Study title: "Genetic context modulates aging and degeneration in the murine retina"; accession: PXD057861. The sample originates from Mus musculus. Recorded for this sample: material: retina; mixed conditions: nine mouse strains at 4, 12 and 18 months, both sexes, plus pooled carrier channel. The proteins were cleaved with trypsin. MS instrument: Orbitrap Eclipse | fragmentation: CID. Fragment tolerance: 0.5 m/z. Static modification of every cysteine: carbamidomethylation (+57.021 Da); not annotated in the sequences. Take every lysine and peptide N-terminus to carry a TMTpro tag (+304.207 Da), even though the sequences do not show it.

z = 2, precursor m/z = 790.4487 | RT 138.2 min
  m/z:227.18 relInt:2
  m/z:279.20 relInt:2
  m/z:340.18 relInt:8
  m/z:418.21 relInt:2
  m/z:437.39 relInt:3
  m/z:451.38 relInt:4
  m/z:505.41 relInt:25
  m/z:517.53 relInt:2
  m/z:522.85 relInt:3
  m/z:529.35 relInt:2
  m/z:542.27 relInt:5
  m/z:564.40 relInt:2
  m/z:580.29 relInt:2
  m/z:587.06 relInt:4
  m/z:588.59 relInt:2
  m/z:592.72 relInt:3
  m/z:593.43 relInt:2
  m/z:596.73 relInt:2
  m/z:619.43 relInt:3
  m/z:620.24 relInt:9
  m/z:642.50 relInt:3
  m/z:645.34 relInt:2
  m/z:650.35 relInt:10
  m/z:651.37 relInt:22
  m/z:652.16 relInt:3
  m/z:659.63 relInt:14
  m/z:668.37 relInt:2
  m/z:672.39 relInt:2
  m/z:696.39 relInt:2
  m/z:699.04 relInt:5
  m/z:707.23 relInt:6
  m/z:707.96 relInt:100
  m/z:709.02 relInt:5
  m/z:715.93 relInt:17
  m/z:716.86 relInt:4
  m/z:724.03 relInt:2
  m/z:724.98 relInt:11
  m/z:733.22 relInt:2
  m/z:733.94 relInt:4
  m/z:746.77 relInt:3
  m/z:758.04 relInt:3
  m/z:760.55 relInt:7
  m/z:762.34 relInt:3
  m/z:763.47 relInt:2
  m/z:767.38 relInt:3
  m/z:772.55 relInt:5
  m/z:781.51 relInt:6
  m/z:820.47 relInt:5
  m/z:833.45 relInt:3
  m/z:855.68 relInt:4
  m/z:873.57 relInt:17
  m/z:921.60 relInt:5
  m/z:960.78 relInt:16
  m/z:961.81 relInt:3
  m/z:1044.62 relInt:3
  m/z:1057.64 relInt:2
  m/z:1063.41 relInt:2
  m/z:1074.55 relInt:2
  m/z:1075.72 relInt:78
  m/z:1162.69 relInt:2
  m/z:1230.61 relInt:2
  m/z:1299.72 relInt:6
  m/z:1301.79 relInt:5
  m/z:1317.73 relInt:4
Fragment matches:
279.20 y2
505.41 y4
620.24 y5
820.47 y7
921.60 y8
418.21 b1
517.53 b2
659.63 b4
760.55 b5
873.57 b6
960.78 b7
1075.72 b8
1301.79 b10
855.68 b6-H2O
1057.64 b8-H2O
781.51 prec-H2O²⁺
961.81 b7 M+1
Suggested sequence: IVAATLSDPELF
Certainty: 99%
Other candidates: n/a
Error: -0.1 ppm
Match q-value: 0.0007
Source protein: Aspartate aminotransferase, cytoplasmic (Got1, P05201)
Protein's organism: Mus musculus
Order not shown by the fragments: P9-E10, L11-F12